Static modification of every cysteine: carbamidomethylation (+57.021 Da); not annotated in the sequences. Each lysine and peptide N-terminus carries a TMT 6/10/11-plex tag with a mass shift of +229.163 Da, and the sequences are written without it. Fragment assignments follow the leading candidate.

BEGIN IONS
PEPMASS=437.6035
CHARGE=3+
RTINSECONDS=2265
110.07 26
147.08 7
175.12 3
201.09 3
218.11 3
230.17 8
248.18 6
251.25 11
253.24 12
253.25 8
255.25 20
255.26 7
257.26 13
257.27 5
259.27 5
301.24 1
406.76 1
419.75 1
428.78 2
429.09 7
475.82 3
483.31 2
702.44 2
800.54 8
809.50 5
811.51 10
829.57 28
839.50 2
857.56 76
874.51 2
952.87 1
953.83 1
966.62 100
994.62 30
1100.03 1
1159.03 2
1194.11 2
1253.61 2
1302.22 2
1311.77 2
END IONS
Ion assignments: 147.08 -> y1 | 218.11 -> y2 | 800.54 -> b4 | 857.56 -> b5 | 994.62 -> b6 | 201.09 -> y2-17 | 301.24 -> a1 | 829.57 -> a5 | 966.62 -> a6 | 110.07 -> imm(H) | 230.17 -> intact tag
Leading candidate: VKGGGHVAQ
Chance of being right: 0.98
Formula: C52[13C]8H101N15[15N]2O15
Monoisotopic mass: 1309.7872 Da
Matched intensity: 67%
Bond coverage: 5 of 8
Protein match: Small ribosomal subunit protein uS9 (A0A3Q2EBC2)
Protein positions: 72-80
Organism: Cyprinodon variegatus
Precursor neutral mass: 1309.789 Da
Cleavage: one end was not made by the enzyme
Residues whose order the peaks leave open: V1-G4

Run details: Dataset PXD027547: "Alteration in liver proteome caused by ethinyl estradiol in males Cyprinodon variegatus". Species: Cyprinodon variegatus. Sample conditions: run type: fraction series; material: liver; sex: male; TMT mix: 5 ethinyl estradiol 100 ng/L pools and 5 solvent control (DMSO) pools; time: 7 days exposure. The digest was prepared with trypsin. Instrument of acquisition: LTQ Orbitrap Elite.